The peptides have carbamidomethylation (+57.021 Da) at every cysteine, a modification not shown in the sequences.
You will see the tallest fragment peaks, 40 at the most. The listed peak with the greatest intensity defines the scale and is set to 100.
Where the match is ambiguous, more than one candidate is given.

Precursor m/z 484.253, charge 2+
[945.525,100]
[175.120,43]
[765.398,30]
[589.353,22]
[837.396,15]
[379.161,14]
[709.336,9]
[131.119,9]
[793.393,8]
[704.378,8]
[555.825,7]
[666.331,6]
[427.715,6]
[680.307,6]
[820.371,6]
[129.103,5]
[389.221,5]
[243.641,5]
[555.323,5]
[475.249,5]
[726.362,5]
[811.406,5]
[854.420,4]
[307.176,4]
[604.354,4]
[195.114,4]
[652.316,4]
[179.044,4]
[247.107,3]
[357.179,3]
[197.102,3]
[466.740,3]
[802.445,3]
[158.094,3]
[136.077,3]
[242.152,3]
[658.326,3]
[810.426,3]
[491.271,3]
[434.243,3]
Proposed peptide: IQDMVAIR and a sodium ion in place of a proton (+21.982 Da), position not fixed by the fragments, probable
Interpreted peaks: y1 175.120, y5 589.353, y6 726.362, y7 854.420, y7(2+) 427.715, b2 242.152, b3 379.161, b6 680.307, b7 793.393, y1-NH3 158.094, y6-NH3 709.336, y7-NH3 837.396, a6 652.316, a7 765.398, p-H2O(2+) 475.249

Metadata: The proteins were cleaved with trypsin. The mass spectrometer used was Orbitrap Exploris 480, with HCD as the fragmentation method.